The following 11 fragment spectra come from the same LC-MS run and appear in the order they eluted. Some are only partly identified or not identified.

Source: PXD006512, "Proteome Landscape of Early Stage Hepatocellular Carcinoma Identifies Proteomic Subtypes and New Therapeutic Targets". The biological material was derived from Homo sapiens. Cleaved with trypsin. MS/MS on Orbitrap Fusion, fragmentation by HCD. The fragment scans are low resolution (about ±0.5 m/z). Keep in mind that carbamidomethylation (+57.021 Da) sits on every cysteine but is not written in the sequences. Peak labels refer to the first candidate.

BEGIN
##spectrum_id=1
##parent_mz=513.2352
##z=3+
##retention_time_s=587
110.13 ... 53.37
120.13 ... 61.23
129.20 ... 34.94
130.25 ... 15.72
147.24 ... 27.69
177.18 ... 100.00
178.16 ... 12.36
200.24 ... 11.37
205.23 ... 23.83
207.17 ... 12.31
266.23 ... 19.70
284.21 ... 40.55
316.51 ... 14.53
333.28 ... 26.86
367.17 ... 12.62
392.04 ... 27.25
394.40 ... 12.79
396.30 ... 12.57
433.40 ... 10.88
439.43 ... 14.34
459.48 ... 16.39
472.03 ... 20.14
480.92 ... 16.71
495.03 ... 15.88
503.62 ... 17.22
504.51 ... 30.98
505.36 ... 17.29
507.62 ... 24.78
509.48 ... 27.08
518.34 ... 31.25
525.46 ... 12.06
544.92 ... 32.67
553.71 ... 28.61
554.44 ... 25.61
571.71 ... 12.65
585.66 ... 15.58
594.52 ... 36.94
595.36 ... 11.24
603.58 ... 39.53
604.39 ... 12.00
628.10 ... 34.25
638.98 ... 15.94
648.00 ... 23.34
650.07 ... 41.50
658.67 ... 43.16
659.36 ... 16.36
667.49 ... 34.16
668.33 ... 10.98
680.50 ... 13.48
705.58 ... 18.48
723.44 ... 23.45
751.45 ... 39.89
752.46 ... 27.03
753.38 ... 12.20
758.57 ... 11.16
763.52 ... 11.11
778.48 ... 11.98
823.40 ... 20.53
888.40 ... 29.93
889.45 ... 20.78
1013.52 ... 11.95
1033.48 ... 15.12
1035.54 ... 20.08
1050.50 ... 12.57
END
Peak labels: y1 +K at 147.24, y2 +H at 284.21, y3^2 +D at 200.24, y6^2 +HHN at 394.40, y8 +PE[Cation:Na] at 1035.54, y8^2 at 518.34, y9^2 +A at 553.71, y10^2 +V at 603.58, y11^2 +Q at 667.49, b2 +GF at 205.23, b3 +Q at 333.28, b7 at 751.45, b11^2 at 628.10, y1-18 at 129.20, y2-18 at 266.23, y8-18^2 at 509.48, b9-18^2 at 504.51, a2 at 177.18, prec-18^3 at 507.62, Imm-H at 110.13, Imm-F at 120.13
Putative peptide: GFQVAPEHHNDHK with a sodium ion in place of a proton (+21.982 Da); the site is not settled
Match probability: 90%
Could also be: none
Organism: Homo sapiens; Measured neutral mass: 1536.684 Da

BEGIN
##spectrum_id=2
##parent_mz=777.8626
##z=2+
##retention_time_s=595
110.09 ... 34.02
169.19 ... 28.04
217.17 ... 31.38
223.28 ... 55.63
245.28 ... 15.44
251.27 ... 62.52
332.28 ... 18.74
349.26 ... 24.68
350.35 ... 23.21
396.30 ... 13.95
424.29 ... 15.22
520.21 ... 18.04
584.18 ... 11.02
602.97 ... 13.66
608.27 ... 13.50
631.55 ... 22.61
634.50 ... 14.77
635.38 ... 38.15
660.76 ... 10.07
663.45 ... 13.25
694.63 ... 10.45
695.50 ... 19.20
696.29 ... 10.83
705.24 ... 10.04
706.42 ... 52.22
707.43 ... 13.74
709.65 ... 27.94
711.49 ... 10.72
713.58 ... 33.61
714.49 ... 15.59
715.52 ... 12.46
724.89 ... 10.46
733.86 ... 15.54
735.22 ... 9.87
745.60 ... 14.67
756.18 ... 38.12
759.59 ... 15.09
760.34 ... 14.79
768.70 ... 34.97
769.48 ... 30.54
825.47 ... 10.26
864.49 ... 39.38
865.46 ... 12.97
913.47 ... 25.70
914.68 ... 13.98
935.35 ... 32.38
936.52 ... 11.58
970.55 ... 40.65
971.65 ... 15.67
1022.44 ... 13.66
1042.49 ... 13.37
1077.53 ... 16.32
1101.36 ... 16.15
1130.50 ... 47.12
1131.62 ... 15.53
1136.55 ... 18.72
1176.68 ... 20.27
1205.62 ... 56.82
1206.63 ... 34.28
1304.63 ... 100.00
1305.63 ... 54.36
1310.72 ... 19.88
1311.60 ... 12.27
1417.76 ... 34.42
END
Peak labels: y8 at 913.47, y9 +E at 1042.49, y10 +Y at 1205.62, y11 +V at 1304.63, y12 +L at 1417.76, y12^2 at 709.65, b2 +HL at 251.27, b3 +V at 350.35, b3-18 at 332.28, b6-18 at 711.49, a2 at 223.28, prec-18^2 at 768.70, y10 13C at 1206.63, y11 13C at 1305.63
Putative peptide: HLVYESDQNKDGK with a sodium ion in place of a proton (+21.982 Da) (unlocalised)
Match probability: 90%
Could also be: none
Organism: Homo sapiens; Measured neutral mass: 1553.711 Da

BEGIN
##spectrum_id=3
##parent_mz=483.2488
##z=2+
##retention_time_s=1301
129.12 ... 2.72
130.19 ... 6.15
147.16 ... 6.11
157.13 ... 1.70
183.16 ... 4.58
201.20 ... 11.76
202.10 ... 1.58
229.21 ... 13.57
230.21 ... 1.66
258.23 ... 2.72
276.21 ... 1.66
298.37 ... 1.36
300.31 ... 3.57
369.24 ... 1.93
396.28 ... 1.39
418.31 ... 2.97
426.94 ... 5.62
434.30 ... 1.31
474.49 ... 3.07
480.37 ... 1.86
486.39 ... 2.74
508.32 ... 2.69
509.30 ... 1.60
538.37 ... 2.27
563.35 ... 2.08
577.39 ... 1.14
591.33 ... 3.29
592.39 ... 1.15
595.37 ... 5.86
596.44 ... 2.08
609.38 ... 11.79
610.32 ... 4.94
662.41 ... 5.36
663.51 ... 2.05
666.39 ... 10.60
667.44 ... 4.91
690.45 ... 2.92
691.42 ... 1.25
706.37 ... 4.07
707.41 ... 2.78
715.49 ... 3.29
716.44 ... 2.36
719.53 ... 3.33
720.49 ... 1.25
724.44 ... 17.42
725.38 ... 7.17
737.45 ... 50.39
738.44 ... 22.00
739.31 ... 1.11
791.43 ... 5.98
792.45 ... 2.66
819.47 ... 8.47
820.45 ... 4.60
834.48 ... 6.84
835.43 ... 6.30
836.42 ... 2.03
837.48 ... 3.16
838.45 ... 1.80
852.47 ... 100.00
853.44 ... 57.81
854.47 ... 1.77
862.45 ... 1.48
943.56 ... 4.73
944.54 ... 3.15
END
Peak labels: none
Putative peptide: no peptide assigned
Measured neutral mass: 964.483 Da

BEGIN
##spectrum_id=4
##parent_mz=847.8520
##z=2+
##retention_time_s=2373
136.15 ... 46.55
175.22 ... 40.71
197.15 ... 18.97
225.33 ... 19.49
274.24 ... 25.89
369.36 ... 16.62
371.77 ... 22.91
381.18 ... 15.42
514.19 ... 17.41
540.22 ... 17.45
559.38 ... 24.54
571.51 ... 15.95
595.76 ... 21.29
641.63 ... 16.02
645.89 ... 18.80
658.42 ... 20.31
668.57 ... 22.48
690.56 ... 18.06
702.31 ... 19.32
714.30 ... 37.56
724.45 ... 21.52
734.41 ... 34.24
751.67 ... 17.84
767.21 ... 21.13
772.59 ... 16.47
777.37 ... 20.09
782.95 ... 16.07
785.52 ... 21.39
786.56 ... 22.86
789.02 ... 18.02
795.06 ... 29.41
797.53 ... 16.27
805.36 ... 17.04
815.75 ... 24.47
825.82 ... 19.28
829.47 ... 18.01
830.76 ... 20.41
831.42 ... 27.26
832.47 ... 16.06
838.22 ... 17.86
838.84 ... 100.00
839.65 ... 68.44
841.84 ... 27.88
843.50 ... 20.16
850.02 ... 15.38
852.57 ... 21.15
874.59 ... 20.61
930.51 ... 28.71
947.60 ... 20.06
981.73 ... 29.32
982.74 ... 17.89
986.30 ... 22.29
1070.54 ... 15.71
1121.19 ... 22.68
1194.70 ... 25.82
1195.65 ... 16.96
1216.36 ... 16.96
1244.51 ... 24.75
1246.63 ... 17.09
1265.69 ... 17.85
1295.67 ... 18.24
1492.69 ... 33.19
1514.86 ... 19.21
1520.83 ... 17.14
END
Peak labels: y1 +R at 175.22, y7 at 852.57, y10^2 +YD[Cation:Na]E at 641.63, b5 at 714.30, b6 +E at 843.50, b7 +S at 930.51, b10 +QGE at 1244.51, b4-18 at 559.38, a12 at 1492.69, prec-18^2 at 838.84
Putative peptide: YSYYDESQGEIYR plus a sodium ion in place of a proton (+21.982 Da), site not determined
Match probability: 90%
Could also be: none
Organism: Homo sapiens; Measured neutral mass: 1693.689 Da

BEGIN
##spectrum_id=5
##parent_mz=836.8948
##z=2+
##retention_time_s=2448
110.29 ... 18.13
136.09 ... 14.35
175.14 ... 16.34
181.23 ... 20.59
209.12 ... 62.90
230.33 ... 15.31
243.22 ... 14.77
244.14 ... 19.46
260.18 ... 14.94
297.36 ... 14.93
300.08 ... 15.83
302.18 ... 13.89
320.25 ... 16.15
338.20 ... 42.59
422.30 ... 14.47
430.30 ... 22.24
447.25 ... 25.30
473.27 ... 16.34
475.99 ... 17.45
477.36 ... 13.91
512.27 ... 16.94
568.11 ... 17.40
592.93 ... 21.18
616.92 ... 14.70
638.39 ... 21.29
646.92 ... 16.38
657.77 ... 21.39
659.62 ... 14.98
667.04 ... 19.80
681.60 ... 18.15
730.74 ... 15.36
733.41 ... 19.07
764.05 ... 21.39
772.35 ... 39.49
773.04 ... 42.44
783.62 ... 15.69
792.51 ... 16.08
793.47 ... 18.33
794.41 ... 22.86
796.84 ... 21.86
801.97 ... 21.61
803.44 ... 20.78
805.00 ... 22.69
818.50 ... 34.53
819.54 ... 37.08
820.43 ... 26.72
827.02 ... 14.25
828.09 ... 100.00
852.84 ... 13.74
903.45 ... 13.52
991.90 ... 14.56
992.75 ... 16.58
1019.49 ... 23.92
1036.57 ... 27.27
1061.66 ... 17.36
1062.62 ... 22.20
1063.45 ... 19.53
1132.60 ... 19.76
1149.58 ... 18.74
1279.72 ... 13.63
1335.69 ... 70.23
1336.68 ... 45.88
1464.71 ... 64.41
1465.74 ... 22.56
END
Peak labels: y5 at 473.27, y10 at 1036.57, y11 +I at 1149.58, y13 +GE at 1335.69, y14 +E at 1464.71, b2 +AH at 209.12, b3 +E at 338.20, b8 at 903.45, b15^2 at 764.05, y3-17 at 302.18, y10-17 at 1019.49, y11-17 at 1132.60, b3-18 at 320.25, a2 at 181.23, prec-18^2 at 828.09, y13 13C at 1336.68, y14 13C at 1465.74
Putative peptide: AHEGEIEDLALGPDGK and a sodium ion in place of a proton (+21.982 Da), position not fixed by the fragments
Match probability: 90%
Could also be: none
Organism: Homo sapiens; Measured neutral mass: 1671.775 Da

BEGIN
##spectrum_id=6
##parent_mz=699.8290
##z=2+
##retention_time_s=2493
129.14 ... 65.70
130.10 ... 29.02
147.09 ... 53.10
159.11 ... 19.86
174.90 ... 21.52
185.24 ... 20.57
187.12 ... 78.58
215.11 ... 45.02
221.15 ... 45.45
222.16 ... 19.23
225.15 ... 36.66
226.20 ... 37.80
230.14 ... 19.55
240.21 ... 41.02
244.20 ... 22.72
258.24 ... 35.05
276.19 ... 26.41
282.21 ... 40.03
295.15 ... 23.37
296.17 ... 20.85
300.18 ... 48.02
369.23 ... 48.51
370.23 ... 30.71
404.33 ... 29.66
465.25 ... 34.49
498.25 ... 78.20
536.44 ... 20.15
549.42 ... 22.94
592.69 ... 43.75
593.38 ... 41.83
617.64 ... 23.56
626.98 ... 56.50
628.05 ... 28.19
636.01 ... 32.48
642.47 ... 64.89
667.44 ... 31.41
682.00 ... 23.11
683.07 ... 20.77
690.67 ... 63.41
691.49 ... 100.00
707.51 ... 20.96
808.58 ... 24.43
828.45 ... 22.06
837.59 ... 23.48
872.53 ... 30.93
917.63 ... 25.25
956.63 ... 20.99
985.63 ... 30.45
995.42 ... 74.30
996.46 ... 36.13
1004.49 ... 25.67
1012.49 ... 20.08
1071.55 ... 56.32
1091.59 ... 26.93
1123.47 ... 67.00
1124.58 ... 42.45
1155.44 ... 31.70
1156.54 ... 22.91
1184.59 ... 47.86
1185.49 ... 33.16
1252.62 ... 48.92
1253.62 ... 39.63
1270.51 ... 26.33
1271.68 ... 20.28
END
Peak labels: y1 +K at 147.09, y2 +E at 276.19, y3 +K at 404.33, y8 at 1071.55, y8^2 at 536.44, y9 +L at 1184.59, y10^2 +V at 642.47, b2 +DV at 215.11, b4 +LD[Cation:Na] at 465.25, b8 at 995.42, b9 +K at 1123.47, b10 +E at 1252.62, b10^2 at 626.98, y1-18 at 129.14, a2 at 187.12, a3 at 300.18, prec-18^2 at 690.67, Imm-W at 159.11, b8 13C at 996.46, b9 13C at 1124.58, y9 13C at 1185.49, b10 13C at 1253.62
Putative peptide: DVLDQWTDKEK with a sodium ion in place of a proton (+21.982 Da) (unlocalised)
Match probability: 90%
Could also be: none
Organism: Homo sapiens; Measured neutral mass: 1397.643 Da

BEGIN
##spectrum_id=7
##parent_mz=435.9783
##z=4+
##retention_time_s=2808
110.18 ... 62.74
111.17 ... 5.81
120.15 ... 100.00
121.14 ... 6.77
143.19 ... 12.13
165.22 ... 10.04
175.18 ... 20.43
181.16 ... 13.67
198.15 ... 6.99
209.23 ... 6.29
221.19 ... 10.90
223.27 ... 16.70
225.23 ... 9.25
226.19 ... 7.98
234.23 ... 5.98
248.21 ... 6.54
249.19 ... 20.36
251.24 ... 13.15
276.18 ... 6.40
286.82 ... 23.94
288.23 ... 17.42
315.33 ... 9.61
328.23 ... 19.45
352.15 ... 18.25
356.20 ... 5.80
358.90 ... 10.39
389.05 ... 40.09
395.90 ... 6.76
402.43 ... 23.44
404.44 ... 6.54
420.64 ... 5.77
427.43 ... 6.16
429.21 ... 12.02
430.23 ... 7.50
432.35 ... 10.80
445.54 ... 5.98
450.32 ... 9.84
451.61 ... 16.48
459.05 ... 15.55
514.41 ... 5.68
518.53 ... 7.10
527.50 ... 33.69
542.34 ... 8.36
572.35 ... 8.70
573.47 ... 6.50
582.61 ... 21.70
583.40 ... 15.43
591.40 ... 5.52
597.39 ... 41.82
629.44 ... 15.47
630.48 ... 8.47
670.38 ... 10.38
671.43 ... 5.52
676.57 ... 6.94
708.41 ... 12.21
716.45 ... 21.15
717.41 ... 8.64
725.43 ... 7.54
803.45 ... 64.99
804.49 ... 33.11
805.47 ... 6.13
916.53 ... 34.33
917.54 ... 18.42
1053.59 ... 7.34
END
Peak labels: y1 +R at 175.18, y2 +L at 288.23, y4 +HF at 572.35, y4^2 at 286.82, y5 +G at 629.44, y5^2 at 315.33, y6 +S at 716.45, y6^2 at 358.90, y7 +S at 803.45, y7^2 at 402.43, y8 +L at 916.53, y8^2 at 459.05, y9 +H at 1053.59, y9^2 at 527.50, y9^3 at 352.15, y10^2 +Q at 591.40, y11^3 +L at 432.35, y12^2 +G at 676.57, y12^3 at 451.61, b2-18 at 225.23, b4-18 at 429.21, b5-18 at 542.34, b6-18 at 670.38, b7-18^2 at 404.44, Imm-H at 110.18, Imm-F at 120.15, y5 13C at 630.48, y6 13C at 717.41, y7 13C at 804.49, y8 13C at 917.54
Putative peptide: QNFGLQHLSSGHFLR
Match probability: 99%
Could also be: none
Chemical formula: C78H117N25O21; Bond coverage: 11 of 14; Organism: Homo sapiens; Measured neutral mass: 1739.884 Da

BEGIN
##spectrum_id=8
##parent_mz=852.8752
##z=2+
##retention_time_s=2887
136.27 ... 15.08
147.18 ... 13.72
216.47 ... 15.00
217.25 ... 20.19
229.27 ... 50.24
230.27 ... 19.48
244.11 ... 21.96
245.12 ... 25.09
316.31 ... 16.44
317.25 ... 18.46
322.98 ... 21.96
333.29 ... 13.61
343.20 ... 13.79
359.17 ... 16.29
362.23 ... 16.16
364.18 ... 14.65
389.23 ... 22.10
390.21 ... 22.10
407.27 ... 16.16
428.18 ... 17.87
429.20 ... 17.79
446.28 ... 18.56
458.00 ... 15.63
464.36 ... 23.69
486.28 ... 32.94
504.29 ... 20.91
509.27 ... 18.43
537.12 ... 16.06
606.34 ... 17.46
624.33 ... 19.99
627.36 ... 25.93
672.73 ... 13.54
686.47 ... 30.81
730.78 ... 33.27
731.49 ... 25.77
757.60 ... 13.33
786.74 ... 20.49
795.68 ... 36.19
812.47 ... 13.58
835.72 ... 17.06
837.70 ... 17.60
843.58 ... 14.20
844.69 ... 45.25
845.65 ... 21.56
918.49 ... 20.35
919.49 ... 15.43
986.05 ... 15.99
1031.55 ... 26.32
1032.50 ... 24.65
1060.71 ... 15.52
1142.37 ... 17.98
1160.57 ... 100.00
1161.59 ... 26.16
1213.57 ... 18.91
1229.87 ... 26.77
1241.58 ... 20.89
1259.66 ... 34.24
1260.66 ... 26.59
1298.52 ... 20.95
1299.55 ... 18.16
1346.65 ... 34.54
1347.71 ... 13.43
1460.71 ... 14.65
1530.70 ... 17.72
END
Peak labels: y1 +K at 147.18, y3 +PY at 407.27, y4 +G at 464.36, y6 +AE[Cation:Na] at 686.47, y8 +TM at 918.49, y9 +L at 1031.55, y10 +E at 1160.57, y11 +V at 1259.66, y12 +S at 1346.65, y13 +N at 1460.71, y13^2 at 730.78, y14^2 +E at 795.68, b2 +DE at 245.12, b3 +N at 359.17, b11 at 1241.58, b12 +G at 1298.52, y3-18 at 389.23, y3-17 at 390.21, b4-18 at 428.18, a2 at 217.25, a11 at 1213.57, a14 at 1530.70, b4 or y4-18 at 446.28, Imm-Y at 136.27, y10 13C at 1161.59, y11 13C at 1260.66, b12 13C at 1299.55, y12 13C at 1347.71
Putative peptide: DENSVELTMAEGPYK plus a sodium ion in place of a proton (+21.982 Da), site not determined
Match probability: 90%
Could also be: none
Organism: Homo sapiens; Measured neutral mass: 1703.736 Da

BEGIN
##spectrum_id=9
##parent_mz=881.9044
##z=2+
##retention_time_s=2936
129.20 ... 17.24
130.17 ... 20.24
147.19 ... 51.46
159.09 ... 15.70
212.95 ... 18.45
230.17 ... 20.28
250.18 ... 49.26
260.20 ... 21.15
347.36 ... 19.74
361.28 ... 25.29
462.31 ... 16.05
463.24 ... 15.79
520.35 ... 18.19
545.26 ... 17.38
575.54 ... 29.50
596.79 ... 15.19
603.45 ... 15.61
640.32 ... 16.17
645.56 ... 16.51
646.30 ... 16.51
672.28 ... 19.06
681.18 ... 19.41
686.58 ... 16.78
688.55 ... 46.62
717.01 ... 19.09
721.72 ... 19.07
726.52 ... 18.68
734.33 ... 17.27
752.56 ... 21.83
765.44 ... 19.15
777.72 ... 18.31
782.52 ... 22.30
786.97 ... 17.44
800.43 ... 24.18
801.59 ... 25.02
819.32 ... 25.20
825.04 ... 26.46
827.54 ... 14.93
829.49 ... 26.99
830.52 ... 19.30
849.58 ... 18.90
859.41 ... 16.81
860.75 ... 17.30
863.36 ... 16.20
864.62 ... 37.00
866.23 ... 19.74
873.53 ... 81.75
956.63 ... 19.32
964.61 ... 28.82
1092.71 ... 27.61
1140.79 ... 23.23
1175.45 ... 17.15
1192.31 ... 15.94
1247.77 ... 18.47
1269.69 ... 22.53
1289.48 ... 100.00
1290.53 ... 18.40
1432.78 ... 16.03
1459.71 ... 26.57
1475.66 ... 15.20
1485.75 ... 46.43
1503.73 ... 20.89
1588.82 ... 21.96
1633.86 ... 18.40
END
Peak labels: none
Putative peptide: not identified
Measured neutral mass: 1761.794 Da

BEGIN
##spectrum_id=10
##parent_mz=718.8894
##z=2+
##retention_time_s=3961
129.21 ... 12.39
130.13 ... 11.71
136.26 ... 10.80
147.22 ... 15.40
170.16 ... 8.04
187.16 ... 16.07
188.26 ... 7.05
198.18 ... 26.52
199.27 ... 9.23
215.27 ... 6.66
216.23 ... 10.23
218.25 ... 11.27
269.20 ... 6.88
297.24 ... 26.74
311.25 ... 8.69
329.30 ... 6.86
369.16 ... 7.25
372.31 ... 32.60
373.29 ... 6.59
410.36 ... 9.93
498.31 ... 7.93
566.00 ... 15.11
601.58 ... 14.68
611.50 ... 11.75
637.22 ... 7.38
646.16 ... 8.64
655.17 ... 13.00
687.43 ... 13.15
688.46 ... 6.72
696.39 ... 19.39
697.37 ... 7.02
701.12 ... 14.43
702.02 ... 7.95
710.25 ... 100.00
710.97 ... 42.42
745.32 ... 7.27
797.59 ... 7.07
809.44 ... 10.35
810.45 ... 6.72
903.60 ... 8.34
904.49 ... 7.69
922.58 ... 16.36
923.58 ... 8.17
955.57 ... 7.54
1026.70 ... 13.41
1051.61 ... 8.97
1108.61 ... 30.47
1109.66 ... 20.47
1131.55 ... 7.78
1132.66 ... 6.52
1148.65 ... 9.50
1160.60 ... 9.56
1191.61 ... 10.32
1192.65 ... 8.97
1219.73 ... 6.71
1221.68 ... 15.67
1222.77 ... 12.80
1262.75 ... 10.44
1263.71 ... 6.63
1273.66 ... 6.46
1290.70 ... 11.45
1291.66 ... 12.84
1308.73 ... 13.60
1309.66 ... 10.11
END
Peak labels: none
Putative peptide: no peptide assigned
Measured neutral mass: 1435.764 Da

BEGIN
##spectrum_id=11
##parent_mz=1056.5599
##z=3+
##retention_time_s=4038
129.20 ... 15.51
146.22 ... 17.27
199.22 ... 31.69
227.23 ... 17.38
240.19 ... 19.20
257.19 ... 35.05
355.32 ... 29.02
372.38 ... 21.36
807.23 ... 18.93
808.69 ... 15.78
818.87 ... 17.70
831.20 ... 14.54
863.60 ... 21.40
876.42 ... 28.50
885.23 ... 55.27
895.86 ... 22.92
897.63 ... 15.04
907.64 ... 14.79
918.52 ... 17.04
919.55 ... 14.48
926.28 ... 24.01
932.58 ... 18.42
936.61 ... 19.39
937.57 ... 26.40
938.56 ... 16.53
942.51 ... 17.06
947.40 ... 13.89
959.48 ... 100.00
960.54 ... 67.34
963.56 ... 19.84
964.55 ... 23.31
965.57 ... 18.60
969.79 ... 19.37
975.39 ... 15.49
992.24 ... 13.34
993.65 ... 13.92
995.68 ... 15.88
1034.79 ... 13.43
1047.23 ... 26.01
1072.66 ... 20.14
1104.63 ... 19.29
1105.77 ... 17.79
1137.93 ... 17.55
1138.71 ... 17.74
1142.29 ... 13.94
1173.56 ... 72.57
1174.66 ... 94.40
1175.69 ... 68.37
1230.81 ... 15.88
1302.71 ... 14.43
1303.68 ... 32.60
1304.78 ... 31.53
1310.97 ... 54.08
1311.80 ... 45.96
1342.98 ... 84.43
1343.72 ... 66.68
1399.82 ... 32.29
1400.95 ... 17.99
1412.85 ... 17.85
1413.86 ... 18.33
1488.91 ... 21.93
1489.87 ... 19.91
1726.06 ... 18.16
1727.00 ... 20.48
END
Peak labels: y8 at 959.48, y9 +L at 1072.66, y17^2 at 947.40, y21^2 at 1173.56, y22^2 +N at 1230.81, y24^2 +PQ at 1342.98, b2 +LI at 227.23, b3 +Q at 355.32, b13 at 1488.91, b18^2 at 992.24, y1-18 at 129.20, y8-17 at 942.51, a2 at 199.22, b17^2 or b9-17 at 963.56, y8 13C at 960.54, b13 13C at 1489.87
Putative peptide: LIQQPQNASM[Oxidation]FVN[Deamidated]RPALGILPPENFVEK
Match probability: 50%
Could also be: LIQQPQNASM[Oxidation]FVNRPALGILPPEN[Deamidated]FVEK (20%); LIQQPQN[Deamidated]ASM[Oxidation]FVNRPALGILPPENFVEK (10%)
The doubt is over which residue is modified.
Organism: Homo sapiens; Measured neutral mass: 3166.658 Da